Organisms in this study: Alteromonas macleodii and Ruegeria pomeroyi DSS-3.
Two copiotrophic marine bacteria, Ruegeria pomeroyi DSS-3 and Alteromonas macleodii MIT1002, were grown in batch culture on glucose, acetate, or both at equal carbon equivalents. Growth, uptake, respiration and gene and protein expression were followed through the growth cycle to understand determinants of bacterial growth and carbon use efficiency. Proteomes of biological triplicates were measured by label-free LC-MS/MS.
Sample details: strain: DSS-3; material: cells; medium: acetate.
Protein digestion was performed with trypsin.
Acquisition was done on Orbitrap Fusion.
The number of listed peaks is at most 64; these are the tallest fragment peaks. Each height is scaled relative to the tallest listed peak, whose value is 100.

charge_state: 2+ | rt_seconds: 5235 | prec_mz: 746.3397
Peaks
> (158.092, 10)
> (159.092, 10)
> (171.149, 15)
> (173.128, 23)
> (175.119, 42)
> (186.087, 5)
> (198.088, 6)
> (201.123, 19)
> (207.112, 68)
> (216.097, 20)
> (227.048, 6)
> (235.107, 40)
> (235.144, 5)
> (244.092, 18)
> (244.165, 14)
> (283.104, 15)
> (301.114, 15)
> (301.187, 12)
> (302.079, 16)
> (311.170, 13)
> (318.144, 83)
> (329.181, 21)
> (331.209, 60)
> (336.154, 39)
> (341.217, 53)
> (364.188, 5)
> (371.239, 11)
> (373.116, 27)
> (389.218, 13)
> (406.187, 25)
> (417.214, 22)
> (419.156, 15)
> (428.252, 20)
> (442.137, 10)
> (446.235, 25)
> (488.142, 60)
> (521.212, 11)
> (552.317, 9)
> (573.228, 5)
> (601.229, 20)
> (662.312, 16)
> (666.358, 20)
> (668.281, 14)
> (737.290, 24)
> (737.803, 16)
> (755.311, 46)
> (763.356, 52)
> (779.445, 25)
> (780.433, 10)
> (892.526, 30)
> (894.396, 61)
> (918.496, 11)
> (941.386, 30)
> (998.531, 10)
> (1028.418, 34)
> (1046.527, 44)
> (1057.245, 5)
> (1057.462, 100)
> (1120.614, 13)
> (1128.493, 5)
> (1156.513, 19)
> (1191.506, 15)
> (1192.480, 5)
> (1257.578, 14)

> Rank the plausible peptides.
SFTVYMTTDDGVR (firm, 99%)

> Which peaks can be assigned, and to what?
158.09 = y1-NH3; 173.13 = internal-TV-CO; 175.12 = y1; 201.12 = internal-TV; 207.11 = a2; 235.11 = b2; 318.14 = b3-H2O; 331.21 = y3; 336.15 = b3; 364.19 = internal-TVY; 417.21 = b4-H2O; 446.24 = y4; 662.31 = y6; 763.36 = y7; 894.40 = y8; 1057.46 = y9; 1257.58 = y11

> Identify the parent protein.
type I site-specific deoxyribonuclease (hsdR, Q5LPW4, Ruegeria pomeroyi), residues 292 to 304.